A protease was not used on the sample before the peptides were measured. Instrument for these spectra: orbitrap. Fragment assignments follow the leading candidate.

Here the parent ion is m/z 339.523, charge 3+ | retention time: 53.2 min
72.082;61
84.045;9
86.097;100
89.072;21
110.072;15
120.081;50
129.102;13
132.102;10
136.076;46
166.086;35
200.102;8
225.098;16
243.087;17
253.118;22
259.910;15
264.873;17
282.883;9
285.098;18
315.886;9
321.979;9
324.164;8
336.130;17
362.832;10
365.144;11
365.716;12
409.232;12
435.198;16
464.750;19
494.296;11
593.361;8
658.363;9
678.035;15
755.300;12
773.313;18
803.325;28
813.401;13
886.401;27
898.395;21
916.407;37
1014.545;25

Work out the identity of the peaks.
{"166.086": "y1+ +F", "253.118": "y2+ +S", "494.296": "y4+ +KI", "593.361": "y5+ +V", "365.716": "y6++ +H", "409.232": "y7++ +S", "200.102": "b2+ +AQ", "464.750": "y8-NH3++", "225.098": "int(SH)", "324.164": "int(SHV)", "72.082": "imm(V)", "84.045": "imm(Q-NH3)", "86.097": "imm(L/I)", "110.072": "imm(H)", "120.081": "imm(F)"}

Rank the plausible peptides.
AQSHVKISF
Est. probability: 99%
Alternatives: none

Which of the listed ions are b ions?
b2.

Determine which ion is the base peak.
The annotation at m/z 86.097 is imm(L/I), which stands for the immonium ion of leucine or isoleucine.

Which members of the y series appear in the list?
y1, y2, y4, y5, y6 and y7.